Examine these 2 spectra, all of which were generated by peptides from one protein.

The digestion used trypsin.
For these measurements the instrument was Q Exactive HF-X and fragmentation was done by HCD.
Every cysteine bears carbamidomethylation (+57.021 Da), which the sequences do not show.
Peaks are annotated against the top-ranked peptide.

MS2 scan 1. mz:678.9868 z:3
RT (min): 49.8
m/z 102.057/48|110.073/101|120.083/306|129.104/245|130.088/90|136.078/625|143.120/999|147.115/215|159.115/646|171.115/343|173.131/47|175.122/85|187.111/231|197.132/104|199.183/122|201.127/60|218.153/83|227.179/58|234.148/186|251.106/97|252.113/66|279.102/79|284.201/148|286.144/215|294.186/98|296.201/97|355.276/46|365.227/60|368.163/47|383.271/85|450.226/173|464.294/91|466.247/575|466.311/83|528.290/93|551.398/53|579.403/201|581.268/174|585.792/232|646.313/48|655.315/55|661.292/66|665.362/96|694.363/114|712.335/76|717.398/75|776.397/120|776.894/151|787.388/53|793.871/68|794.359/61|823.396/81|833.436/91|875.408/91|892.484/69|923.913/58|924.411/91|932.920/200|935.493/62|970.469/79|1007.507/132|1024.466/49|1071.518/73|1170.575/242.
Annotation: 102.06 is immonium E, 110.07 is immonium H, 120.08 is immonium F, 129.10 is y_1-H2O, 130.09 is y_1-NH3, 136.08 is immonium Y, 143.12 is a_2, 147.12 is y_1, 171.12 is b_2, 234.15 is y_2, 251.11 is internal DY-CO, 252.11 is internal NH, 279.10 is internal DY, 286.14 is b_3, 450.23 is y_4, 581.27 is y_5, 646.31 is y_11-H2O++, 655.32 is y_11++, 712.34 is y_12++, 793.87 is y_13++, 823.40 is y_7, 875.41 is y_14++, 923.91 is y_15-H2O++, 924.41 is y_15-NH3++, 932.92 is y_15++, 970.47 is y_8, 1071.52 is y_9
What it could be:
  GLDYYNHTTFEIMSESK - 0.99

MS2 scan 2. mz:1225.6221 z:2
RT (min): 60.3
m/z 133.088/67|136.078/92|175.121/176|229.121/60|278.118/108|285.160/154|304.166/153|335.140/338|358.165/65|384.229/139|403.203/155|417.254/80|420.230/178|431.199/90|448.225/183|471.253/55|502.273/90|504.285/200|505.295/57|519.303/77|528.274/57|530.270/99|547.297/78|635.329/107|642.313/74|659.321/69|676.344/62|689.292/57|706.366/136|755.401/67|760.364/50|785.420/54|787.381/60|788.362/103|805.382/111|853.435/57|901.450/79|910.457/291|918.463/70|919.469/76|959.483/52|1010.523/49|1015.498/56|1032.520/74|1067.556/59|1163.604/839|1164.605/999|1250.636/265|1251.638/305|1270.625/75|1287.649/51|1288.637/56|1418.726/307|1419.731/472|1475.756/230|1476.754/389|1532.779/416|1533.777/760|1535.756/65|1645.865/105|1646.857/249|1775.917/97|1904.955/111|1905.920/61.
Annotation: 136.08 is immonium Y, 175.12 is y_1, 229.12 is internal VE, 278.12 is b_2, 285.16 is internal NGL, 304.17 is y_2, 335.14 is b_3, 358.17 is internal VEE, 384.23 is internal NGLV, 417.25 is y_3, 420.23 is a_4, 431.20 is b_4-NH3, 448.23 is b_4, 471.25 is internal LVEE, 504.29 is y_4, 519.30 is a_5, 530.27 is b_5-NH3, 547.30 is b_5, 635.33 is y_5, 676.34 is b_6, 706.37 is y_6, 787.38 is b_7-H2O, 788.36 is b_7-NH3, 805.38 is b_7, 853.44 is y_7, 901.45 is b_8-NH3, 910.46 is y_8, 918.46 is b_8, 919.47 is b_8 iso1, 1032.52 is b_10, 1163.60 is y_11, 1164.61 is y_11 iso1, 1250.64 is y_12, 1251.64 is y_12 iso1, 1270.63 is b_13-NH3, 1287.65 is b_13, 1418.73 is y_14, 1419.73 is y_14 iso1, 1475.76 is y_15, 1476.75 is y_15 iso1, 1532.78 is y_16, 1533.78 is y_16 iso1, 1645.87 is y_17
What it could be:
  YNGLVEELGGPASPGVGFAMSIER - 0.99

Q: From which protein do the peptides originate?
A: Histidine--tRNA ligase (hisS, A0A1D2L7L8, Brochothrix thermosphacta).

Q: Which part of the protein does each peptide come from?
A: GLDYYNHTTFEIMSESK (259-275), YNGLVEELGGPASPGVGFAMSIER (289-312).

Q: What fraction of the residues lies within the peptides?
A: Residues covered: 41; residues in the protein: 428; coverage: 10%.